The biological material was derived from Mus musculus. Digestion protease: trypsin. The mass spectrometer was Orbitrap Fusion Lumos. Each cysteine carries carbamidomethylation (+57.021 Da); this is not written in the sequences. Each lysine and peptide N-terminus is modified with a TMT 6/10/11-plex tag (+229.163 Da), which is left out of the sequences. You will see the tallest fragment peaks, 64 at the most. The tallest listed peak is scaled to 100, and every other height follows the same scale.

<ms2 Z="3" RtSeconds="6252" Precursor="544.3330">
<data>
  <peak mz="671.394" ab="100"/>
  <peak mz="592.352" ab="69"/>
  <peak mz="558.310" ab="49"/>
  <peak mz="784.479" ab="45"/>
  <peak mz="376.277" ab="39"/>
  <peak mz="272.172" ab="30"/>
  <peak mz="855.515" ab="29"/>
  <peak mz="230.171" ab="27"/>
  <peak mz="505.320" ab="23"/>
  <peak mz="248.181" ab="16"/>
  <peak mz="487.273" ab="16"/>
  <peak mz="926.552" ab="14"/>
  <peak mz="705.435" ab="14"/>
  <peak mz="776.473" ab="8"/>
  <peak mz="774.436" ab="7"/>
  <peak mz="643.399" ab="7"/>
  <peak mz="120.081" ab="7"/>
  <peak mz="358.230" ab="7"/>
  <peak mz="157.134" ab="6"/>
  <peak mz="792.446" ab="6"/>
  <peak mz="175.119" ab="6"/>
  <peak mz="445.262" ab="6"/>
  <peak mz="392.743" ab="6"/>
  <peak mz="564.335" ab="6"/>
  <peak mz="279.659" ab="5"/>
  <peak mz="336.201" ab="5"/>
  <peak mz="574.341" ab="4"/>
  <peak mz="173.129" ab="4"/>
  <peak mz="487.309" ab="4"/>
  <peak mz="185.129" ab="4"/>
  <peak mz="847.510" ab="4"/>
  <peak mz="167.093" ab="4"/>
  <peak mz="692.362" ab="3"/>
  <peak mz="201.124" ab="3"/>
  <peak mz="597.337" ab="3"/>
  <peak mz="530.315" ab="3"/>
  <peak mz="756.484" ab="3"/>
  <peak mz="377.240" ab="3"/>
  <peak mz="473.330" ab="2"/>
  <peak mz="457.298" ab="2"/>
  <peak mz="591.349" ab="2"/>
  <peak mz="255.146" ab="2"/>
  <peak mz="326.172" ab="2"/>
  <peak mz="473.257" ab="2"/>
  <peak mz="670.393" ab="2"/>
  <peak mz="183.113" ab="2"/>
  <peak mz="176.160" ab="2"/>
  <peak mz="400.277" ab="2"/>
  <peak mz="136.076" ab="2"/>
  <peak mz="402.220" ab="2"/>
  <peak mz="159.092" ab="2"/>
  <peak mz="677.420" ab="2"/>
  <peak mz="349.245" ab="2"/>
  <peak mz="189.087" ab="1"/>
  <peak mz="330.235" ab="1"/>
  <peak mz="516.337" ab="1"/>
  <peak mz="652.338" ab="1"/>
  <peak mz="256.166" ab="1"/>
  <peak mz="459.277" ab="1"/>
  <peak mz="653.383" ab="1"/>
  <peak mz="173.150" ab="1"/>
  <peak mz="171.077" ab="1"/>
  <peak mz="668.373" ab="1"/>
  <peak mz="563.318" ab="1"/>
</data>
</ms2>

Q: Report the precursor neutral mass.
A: Subtract 1.00728 from the m/z and multiply the result by 3: 1629.977 Da.

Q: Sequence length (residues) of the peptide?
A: It contains 11 residues.

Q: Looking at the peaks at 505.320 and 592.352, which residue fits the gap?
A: Spacing 87.032 -> serine (S), residue mass 87.032.

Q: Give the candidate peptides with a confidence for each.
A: QEALLAAISEK [near certain, 99%]

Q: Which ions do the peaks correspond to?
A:
157.134	int(AL-CO)
173.129	int(IS-CO)
183.113	int(IS-H2O)
185.129	int(AL)
201.124	int(IS)
230.171	whole tag
256.166	int(LAA)
330.235	a1
358.230	b1
376.277	y1
459.277	a2
487.273	b2
487.309	y2-H2O
505.320	y2
530.315	a3
558.310	b3
574.341	y3-H2O
592.352	y3
643.399	a4
653.383	b4-H2O
671.394	b4
705.435	y4
756.484	a5
776.473	y5
784.479	b5
847.510	y6
855.515	b6
926.552	b7

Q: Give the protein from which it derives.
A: ERC protein 2 (Erc2, Q6PH08), residues 856 to 866; it is shared, with other genes numbering 1.